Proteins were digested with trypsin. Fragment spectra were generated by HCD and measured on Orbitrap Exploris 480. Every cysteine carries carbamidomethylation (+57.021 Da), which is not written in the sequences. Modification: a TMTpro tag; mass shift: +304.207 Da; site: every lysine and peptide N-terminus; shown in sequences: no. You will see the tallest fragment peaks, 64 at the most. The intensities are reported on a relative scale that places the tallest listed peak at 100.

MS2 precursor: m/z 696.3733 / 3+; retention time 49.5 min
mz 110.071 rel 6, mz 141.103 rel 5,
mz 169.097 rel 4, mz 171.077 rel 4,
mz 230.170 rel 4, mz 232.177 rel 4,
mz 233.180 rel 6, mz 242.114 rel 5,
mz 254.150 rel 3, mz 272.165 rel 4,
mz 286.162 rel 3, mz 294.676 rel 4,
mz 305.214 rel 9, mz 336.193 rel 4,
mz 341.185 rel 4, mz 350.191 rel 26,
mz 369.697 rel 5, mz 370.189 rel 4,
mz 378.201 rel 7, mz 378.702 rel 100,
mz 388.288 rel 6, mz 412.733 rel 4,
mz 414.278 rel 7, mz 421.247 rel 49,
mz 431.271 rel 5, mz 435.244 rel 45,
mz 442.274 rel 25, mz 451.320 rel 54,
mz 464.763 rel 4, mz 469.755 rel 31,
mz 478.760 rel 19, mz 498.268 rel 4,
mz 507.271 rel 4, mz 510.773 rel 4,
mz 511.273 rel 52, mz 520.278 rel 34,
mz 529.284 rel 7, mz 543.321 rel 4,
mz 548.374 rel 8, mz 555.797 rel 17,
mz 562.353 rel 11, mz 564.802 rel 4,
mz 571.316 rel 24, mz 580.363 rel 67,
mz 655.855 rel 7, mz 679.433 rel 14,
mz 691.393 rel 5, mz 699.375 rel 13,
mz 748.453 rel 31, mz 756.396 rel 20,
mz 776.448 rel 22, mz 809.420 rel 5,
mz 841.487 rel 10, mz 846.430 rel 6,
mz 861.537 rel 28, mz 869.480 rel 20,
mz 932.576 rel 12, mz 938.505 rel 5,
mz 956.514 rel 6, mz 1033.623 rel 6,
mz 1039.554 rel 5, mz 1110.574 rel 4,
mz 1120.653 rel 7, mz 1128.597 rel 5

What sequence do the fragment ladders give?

The precursor has m/z 696.3733 and charge 3+, which gives a neutral mass of 2086.098 Da.

The y series is read from the C-terminus and starts from water plus a proton (19.018):
y1 451.320: +432.302 = K(+304.21)
y2 580.363: +129.043 = E
y3 679.433: +99.070 = V
y4 846.430: +166.997 = S(+79.97)
What is left from the last y ion to MH+: 1240.68 = an unread stretch

In the b series, reading runs from the N-terminus and begins at a proton (1.007):
b1 442.274: +441.267 = H with the terminal +304.21
b2 571.316: +129.042 = E
b3 699.375: +128.059 = Q
b4 756.396: +57.021 = G
b5 869.480: +113.084 = L/I
b6 956.514: +87.034 = S
b8 1128.597: +172.083 = maybe A + T; order not shown

From b 1128.597, y 846.430 and the neutral mass: 113.09 = L/I

So far the sequence reads HEQGLS[172.083 Da]LS(ph)VEK, with masses in place of the unread parts. L stands for leucine or isoleucine, which have the same mass.

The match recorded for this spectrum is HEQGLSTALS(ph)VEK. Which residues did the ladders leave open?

- TA: calculated 172.085, observed 172.083
Calculated mass 2086.096 Da; observed 2086.098 Da.

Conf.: very high, 99%
Peak assignments:
m/z 110.071: imm. H
m/z 286.162: b2(2+)
m/z 305.214: tag ion
m/z 341.185: b3-H2O(2+)
m/z 350.191: b3(2+)
m/z 369.697: b4-H2O(2+)
m/z 370.189: b4-NH3(2+)
m/z 378.702: b4(2+)
m/z 414.278: a1
m/z 431.271: y5-H3PO4(2+)
m/z 435.244: b5(2+)
m/z 442.274: b1
m/z 451.320: y1
m/z 469.755: b6-H2O(2+)
m/z 478.760: b6(2+)
m/z 507.271: y6-NH3(2+)
m/z 520.278: b7-H2O(2+)
m/z 529.284: b7(2+)
m/z 543.321: a2
m/z 555.797: b8-H2O(2+)
m/z 562.353: y2-H2O
m/z 564.802: b8(2+)
m/z 571.316: b2
m/z 580.363: y2
m/z 655.855: b10-H3PO4(2+)
m/z 679.433: y3
m/z 699.375: b3
m/z 748.453: y4-H3PO4
m/z 756.396: b4
m/z 841.487: a5
m/z 846.430: y4
m/z 861.537: y5-H3PO4
m/z 869.480: b5
m/z 932.576: y6-H3PO4
m/z 938.505: b6-H2O
m/z 956.514: b6
m/z 1033.623: y7-H3PO4
m/z 1039.554: b7-H2O
m/z 1120.653: y8-H3PO4
m/z 1128.597: b8